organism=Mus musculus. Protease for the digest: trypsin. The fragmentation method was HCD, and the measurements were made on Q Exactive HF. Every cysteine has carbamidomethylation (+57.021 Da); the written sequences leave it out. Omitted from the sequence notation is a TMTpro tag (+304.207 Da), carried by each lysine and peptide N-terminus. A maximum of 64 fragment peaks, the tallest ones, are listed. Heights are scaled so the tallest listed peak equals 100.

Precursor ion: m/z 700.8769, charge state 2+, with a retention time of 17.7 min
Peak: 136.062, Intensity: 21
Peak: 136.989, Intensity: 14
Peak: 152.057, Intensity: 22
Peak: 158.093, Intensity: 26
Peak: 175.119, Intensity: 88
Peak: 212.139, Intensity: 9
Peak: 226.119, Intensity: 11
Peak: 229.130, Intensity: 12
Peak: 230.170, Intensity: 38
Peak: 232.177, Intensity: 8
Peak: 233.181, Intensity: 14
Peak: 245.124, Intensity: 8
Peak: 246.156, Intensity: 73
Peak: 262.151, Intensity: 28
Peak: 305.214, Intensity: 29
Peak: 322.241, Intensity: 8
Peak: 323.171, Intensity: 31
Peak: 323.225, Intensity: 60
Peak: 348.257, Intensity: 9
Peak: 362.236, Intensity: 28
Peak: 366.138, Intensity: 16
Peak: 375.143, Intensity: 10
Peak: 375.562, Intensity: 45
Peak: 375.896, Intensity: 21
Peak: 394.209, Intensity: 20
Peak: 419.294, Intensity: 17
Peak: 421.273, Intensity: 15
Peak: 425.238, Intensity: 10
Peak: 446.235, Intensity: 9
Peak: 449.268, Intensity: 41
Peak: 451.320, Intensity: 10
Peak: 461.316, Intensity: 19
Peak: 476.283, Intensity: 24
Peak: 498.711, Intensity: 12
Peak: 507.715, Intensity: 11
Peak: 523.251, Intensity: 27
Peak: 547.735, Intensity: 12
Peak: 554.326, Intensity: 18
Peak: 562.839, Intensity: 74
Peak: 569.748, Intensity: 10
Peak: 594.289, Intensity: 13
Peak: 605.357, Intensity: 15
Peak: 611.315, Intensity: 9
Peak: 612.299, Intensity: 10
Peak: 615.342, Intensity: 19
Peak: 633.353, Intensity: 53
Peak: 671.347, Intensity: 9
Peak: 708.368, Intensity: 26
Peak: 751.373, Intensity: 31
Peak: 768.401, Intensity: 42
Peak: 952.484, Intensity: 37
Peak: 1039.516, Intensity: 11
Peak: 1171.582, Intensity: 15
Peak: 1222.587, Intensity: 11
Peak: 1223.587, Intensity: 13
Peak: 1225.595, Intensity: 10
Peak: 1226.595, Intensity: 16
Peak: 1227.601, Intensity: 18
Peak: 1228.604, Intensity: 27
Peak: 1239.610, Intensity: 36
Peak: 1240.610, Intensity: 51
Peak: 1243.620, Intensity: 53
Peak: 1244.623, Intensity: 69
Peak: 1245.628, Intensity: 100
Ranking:
1. GSPSPPQAEAR	99%
Mods: only the fixed ones; Precursor mass error: +0.9 ppm; Explained intensity: 38%; Bonds covered: 7 of 10; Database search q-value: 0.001; Source protein: SH3KBP1-binding protein 1 (Shkbp1, Q6P7W2); Taxon: Mus musculus; Order not shown by the fragments: P3-S4, P6-Q7, A8-E9
Peak identities:
* 175.12 = y1+
* 246.16 = y2+
* 446.24 = y4+
* 671.35 = y6+
* 768.40 = y7+
* 952.48 = y9+
* 1039.52 = y10+
* 362.24 = b1+
* 449.27 = b2+
* 633.35 = b4+
* 158.09 = y1-NH3+
* 229.13 = y2-NH3+
* 751.37 = y7-NH3+
* 615.34 = b4-H2O+
* 421.27 = a2+
* 605.36 = a4+
* 323.17 = internal PPQ
* 394.21 = internal PPQA
* 523.25 = internal PPQAE
* 594.29 = internal PPQAEA
* 305.21 = whole tag